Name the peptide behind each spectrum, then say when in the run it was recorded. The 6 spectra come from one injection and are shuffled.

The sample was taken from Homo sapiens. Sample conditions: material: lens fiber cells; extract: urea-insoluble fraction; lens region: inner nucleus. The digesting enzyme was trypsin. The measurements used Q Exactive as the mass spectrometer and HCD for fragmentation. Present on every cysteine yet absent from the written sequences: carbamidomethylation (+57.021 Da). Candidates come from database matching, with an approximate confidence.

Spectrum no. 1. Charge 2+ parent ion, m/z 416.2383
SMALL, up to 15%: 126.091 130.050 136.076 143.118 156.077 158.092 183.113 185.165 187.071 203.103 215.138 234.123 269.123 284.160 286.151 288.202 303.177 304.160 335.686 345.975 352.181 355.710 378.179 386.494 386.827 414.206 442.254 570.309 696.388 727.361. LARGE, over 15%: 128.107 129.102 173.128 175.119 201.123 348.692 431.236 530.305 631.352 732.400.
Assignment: VTTVQQR
Certainty: 99%
Interpreted peaks:
m/z 158.092: y1-NH3
m/z 173.128: a2
m/z 175.119: y1
m/z 183.113: b2-H2O
m/z 201.123: b2
m/z 203.103: int TT
m/z 284.160: b3-H2O
m/z 286.151: y2-NH3
m/z 303.177: y2
m/z 414.206: y3-NH3
m/z 431.236: y3
m/z 530.305: y4
m/z 631.352: y5
m/z 732.400: y6
RT: 16.6 min

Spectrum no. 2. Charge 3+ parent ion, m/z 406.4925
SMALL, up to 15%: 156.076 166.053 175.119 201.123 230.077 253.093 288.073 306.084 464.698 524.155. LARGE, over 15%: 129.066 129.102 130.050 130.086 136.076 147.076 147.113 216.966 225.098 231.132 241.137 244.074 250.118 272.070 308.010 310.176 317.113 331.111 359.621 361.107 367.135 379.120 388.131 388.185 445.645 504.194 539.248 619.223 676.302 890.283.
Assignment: ECDHHGGDYK
Certainty: 99%
Interpreted peaks:
m/z 129.102: y1-H2O
m/z 130.086: y1-NH3
m/z 136.076: immonium Y
m/z 147.076: y2-NH3++
m/z 147.113: y1
m/z 225.098: int DH-CO
m/z 230.077: int GGD
m/z 253.093: int DH
m/z 272.070: b2-H2O
m/z 310.176: y2
m/z 331.111: b5-H2O++
m/z 359.621: b6-H2O++
m/z 367.135: int HGGD
m/z 388.131: b7-H2O++
m/z 445.645: b8-H2O++
m/z 464.698: y8++
m/z 524.155: b4-H2O
m/z 539.248: y5
m/z 676.302: y6
m/z 890.283: b8-H2O
RT: 9.5 min

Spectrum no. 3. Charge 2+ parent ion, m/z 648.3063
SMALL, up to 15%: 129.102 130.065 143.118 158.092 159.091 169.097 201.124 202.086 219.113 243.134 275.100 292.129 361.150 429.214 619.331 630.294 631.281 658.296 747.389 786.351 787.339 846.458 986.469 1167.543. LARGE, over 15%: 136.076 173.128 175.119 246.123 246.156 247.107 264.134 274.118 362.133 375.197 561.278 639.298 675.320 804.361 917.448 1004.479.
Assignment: QYSLQ[Deamidated]NWEAR
Certainty: 99%
Interpreted peaks:
m/z 136.076: immonium Y
m/z 158.092: y1-NH3
m/z 159.091: immonium W
m/z 173.128: int SL-CO
m/z 175.119: y1
m/z 201.124: int SL
m/z 243.134: int LQ[Deamidated]
m/z 246.156: y2
m/z 264.134: a2
m/z 274.118: b2-H2O
m/z 275.100: b2-NH3
m/z 292.129: b2
m/z 361.150: b3-H2O
m/z 362.133: b3-NH3
m/z 375.197: y3
m/z 561.278: y4
m/z 639.298: precursor-H2O++
m/z 658.296: y5-NH3
m/z 675.320: y5
m/z 786.351: y6-H2O
m/z 787.339: y6-NH3
m/z 804.361: y6
m/z 917.448: y7
m/z 986.469: y8-H2O
m/z 1004.479: y8
m/z 1167.543: y9
RT: 42.6 min

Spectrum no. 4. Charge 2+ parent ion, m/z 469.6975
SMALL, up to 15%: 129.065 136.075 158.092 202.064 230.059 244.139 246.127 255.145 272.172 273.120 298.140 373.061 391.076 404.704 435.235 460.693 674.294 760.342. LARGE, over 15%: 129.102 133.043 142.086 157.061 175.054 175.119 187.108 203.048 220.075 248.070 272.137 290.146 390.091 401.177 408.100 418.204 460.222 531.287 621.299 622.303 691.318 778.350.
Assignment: CSCLQDR
Certainty: 99%
Interpreted peaks:
m/z 133.043: a1
m/z 158.092: y1-NH3
m/z 175.119: y1
m/z 220.075: a2
m/z 230.059: b2-H2O
m/z 248.070: b2
m/z 272.137: y2-H2O
m/z 273.120: y2-NH3
m/z 290.146: y2
m/z 390.091: b3-H2O
m/z 401.177: y3-NH3
m/z 408.100: b3
m/z 418.204: y3
m/z 460.693: precursor-H2O++
m/z 531.287: y4
m/z 674.294: y5-NH3
m/z 691.318: y5
m/z 760.342: y6-H2O
m/z 778.350: y6
RT: 18.3 min

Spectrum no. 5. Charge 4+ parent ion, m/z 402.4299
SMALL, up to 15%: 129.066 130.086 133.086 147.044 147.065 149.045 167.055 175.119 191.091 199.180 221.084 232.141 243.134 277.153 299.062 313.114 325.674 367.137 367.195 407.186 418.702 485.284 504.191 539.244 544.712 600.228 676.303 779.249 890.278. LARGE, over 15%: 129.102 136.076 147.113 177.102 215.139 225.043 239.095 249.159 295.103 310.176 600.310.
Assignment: YILECDHHGGDYK
Certainty: 99%
Interpreted peaks:
m/z 129.102: y1-H2O
m/z 130.086: y1-NH3
m/z 136.076: immonium Y
m/z 147.113: y1
m/z 249.159: a2
m/z 277.153: b2
m/z 310.176: y2
m/z 367.137: int HGGD
m/z 407.186: y7++
m/z 539.244: y5
m/z 544.712: y9++
m/z 600.228: y10-H2O++
m/z 676.303: y6
RT: 29.6 min

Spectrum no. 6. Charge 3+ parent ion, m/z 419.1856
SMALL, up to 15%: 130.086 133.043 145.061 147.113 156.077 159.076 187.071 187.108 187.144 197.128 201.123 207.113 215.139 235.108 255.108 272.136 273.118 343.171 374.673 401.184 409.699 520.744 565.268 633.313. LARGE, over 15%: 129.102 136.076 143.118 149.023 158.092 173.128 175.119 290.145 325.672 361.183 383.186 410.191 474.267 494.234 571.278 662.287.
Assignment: FSGECSNLADR
Certainty: 99%
Interpreted peaks:
m/z 133.043: immonium C(cam)
m/z 158.092: y1-NH3
m/z 175.119: y1
m/z 207.113: a2
m/z 235.108: b2
m/z 272.136: y2-H2O
m/z 273.118: y2-NH3
m/z 290.145: y2
m/z 343.171: y3-H2O
m/z 361.183: y3
m/z 474.267: y4
m/z 571.278: y5-NH3
RT: 28.9 min